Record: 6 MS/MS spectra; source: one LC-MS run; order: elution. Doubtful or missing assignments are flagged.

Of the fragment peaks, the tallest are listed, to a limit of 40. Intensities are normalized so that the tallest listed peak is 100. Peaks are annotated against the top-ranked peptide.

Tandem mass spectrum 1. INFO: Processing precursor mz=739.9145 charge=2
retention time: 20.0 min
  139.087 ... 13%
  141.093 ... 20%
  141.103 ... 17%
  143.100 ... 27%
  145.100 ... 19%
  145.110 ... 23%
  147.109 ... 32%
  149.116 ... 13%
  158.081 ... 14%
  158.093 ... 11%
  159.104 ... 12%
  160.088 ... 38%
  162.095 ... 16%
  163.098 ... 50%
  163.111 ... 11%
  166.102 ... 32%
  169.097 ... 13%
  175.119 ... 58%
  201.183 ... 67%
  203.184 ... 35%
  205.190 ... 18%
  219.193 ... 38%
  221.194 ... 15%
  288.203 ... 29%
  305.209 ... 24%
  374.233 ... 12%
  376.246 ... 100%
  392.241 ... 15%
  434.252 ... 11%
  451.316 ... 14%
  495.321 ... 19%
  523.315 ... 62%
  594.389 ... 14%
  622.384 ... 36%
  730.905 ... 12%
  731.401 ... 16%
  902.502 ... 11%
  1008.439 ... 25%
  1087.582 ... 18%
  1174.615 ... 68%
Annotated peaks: 175.119 [y1], 902.502 [y9], 1087.582 [y11], 392.241 [b1], 158.093 [y1-NH3], 730.905 [precursor-H2O++], 731.401 [precursor-NH3++]
Potential peptides:
1) (itraq8)-SNASTIVANAAR: likely, 65%

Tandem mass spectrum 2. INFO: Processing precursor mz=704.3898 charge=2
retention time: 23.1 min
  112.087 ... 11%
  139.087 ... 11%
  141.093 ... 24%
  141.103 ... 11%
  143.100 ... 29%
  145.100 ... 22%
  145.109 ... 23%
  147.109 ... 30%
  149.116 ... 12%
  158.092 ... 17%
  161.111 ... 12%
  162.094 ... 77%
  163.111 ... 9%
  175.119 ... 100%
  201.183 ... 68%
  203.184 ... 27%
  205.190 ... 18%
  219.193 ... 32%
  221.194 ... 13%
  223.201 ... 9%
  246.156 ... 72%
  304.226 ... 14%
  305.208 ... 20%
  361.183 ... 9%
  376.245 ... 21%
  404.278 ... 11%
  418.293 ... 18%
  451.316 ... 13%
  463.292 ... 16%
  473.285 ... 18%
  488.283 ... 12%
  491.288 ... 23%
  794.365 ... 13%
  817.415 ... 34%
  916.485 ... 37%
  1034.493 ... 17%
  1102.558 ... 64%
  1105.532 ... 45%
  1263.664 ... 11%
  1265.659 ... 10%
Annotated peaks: 175.119 [y1], 473.285 [y4], 817.415 [y8], 916.485 [y9], 491.288 [b1], 158.092 [y1-NH3], 463.292 [a1], 112.087 [imm(R-NH3)]
Potential peptides:
1) (itraq8)-WVGASEQAVR via the M+1 peak: likely, 75%

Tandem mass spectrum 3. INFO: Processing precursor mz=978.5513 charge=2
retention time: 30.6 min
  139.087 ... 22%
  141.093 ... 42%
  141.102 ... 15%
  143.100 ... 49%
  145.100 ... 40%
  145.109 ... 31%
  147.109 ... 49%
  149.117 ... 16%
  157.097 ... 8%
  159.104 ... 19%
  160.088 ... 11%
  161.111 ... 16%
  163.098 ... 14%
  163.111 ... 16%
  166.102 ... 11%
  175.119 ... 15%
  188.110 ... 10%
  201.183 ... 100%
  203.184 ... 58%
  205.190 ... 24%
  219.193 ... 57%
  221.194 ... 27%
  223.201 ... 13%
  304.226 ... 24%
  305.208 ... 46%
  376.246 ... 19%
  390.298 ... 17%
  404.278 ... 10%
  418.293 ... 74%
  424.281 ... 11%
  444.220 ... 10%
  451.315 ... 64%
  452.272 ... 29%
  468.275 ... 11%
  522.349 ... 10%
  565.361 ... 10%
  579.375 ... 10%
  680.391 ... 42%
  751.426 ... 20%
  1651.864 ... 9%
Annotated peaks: 451.315 [y1], 522.349 [y2], 579.375 [y3], 452.272 [b1], 565.361 [b2], 680.391 [b3], 751.426 [b4], 424.281 [a1], 305.208 [whole tag]
Potential peptides:
1) (itraq8)-FLDAPVSGGDIGAK(itraq8) via the M+1 peak: confident, 99%

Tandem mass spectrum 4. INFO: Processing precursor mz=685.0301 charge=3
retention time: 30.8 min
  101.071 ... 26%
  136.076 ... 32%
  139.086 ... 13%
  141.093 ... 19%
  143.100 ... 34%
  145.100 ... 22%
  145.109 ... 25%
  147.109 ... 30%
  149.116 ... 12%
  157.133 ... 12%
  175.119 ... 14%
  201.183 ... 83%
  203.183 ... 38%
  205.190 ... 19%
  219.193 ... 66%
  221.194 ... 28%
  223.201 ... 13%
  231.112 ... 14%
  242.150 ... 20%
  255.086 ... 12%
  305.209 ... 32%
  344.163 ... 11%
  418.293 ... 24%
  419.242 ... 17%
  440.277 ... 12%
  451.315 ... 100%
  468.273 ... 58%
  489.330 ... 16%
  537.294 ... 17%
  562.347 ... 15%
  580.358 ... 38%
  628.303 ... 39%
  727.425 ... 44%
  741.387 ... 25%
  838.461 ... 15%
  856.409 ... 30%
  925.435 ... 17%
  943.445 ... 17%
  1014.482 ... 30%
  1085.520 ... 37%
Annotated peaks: 451.315 [y1], 580.358 [y2], 727.425 [y3], 468.273 [b1], 628.303 [b2], 741.387 [b3], 856.409 [b4], 943.445 [b5], 1014.482 [b6], 1085.520 [b7], 562.347 [y2-H2O], 838.461 [y4-NH3], 419.242 [y4-H2O++], 925.435 [b5-H2O], 440.277 [a1], 242.150 [int LQ], 101.071 [imm(Q)], 136.076 [imm(Y)], 305.209 [whole tag]
Potential peptides:
1) (itraq8)-YC(cam)LN(deam)SAALQFEK(itraq8): confident, 99%

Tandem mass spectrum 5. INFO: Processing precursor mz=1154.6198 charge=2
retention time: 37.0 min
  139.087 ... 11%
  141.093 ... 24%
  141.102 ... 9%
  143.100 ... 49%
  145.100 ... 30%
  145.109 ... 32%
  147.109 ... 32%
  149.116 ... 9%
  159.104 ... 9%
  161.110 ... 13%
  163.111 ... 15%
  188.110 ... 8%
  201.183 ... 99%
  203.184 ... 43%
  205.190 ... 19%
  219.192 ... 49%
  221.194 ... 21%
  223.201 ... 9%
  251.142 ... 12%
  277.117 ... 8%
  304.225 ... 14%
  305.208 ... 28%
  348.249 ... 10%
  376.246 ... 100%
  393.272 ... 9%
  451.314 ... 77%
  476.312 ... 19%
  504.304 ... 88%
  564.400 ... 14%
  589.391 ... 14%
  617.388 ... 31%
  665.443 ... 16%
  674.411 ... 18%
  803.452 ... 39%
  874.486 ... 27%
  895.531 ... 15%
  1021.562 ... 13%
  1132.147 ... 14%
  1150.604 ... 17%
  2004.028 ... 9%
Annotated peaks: 451.314 [y1], 564.400 [y2], 665.443 [y3], 895.531 [y5], 376.246 [b1], 504.304 [b2], 617.388 [b3], 674.411 [b4], 803.452 [b5], 874.486 [b6], 1021.562 [b7], 1150.604 [b8], 348.249 [a1], 476.312 [a2], 589.391 [a3], 277.117 [int FE], 305.208 [whole tag]
Potential peptides:
1) (itraq8)-AQLGEAFEFDTETLK(itraq8) via the M+1 peak: confident, 99%

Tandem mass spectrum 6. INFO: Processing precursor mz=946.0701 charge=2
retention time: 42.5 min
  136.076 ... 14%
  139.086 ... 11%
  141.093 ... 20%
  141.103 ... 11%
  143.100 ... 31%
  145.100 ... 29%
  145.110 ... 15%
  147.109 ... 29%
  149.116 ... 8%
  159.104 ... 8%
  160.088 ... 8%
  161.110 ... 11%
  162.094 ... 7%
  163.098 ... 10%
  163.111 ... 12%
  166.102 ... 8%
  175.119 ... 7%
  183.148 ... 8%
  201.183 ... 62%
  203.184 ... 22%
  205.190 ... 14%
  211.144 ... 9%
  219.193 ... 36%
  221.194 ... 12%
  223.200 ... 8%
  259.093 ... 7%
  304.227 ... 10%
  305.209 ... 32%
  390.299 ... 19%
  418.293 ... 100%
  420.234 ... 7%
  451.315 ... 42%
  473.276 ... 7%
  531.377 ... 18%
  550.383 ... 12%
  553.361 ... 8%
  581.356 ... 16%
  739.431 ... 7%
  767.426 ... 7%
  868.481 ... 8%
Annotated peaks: 451.315 [y1], 550.383 [y2], 418.293 [b1], 581.356 [b2], 868.481 [b4], 390.299 [a1], 553.361 [a2], 136.076 [imm(Y)], 305.209 [whole tag]
Potential peptides:
1) (itraq8)-IYWTPLYVVK(itraq8) via the M+1 peak: confident, 99%

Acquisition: Taxonomy: Microcystis aeruginosa. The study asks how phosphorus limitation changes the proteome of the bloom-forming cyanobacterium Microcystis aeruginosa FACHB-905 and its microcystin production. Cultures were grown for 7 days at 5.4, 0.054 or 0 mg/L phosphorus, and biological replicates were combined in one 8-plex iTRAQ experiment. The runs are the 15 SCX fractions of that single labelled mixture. Experimental condition: strain: FACHB-905; material: cells; medium: BG-11 with varied phosphorus; time: 7 days; mixed conditions: phosphorus 5.4 mg/L (2 replicates), 0.054 mg/L (3 replicates), 0 mg/L (3 replicates); fraction: SCX fraction 5. The proteins had been digested by trypsin. Fragmentation by HCD; spectra measured on Q Exactive HF.